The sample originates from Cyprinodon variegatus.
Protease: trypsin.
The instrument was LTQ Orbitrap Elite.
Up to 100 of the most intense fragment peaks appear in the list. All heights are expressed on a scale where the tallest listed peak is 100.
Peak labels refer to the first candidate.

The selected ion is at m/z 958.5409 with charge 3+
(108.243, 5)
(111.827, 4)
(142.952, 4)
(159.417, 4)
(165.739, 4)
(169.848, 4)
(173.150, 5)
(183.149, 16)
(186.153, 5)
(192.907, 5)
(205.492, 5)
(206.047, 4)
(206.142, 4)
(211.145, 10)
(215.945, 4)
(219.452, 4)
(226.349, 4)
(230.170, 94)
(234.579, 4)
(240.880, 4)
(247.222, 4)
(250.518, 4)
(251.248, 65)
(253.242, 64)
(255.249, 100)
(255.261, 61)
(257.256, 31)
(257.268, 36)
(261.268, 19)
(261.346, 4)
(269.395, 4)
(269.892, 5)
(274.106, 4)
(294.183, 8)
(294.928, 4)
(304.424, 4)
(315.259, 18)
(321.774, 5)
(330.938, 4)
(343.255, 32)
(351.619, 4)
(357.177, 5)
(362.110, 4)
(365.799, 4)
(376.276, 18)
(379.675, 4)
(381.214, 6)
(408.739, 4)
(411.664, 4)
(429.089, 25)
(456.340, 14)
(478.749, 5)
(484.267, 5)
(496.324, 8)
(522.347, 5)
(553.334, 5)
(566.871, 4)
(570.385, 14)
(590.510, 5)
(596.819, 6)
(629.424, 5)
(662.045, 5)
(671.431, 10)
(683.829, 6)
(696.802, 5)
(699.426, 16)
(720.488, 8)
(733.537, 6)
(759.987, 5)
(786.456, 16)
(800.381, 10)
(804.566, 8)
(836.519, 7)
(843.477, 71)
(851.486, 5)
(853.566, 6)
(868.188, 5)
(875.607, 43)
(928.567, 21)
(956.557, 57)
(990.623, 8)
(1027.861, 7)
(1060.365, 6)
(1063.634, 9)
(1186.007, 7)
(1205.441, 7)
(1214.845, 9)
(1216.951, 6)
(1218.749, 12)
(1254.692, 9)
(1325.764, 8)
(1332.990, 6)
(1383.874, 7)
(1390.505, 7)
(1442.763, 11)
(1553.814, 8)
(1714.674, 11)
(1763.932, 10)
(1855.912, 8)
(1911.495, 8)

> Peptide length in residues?
Residue count: 21.

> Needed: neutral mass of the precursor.
The calculation (m/z − 1.00728) × 3 returns 2872.601 Da.

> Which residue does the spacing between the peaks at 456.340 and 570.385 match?
The gap amounts to 114.045; the matching residue is asparagine (N) at residue mass 114.043.

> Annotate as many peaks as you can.
230.170 -> intact tag; 315.259 -> a1; 343.255 -> b1; 357.177 -> int. LNE; 376.276 -> y1; 456.340 -> b2; 553.334 -> y6^2+; 570.385 -> b3; 671.431 -> a4; 699.426 -> b4; 733.537 -> y2; 786.456 -> b5; 804.566 -> y3; 843.477 -> b6; 875.607 -> y4; 928.567 -> a7; 956.557 -> b7; 990.623 -> y5; 1218.749 -> y7

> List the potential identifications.
(tmt)-ILNESGLPITSADDLDDAAK(tmt)K(tmt) - 99%

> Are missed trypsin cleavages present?
1 skipped, after K20.

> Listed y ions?
y1, y2, y3, y4, y5, y6 and y7.

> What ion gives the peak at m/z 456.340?
At m/z 456.340: b2, corresponding to the first 2 residues (IL), charge 1+.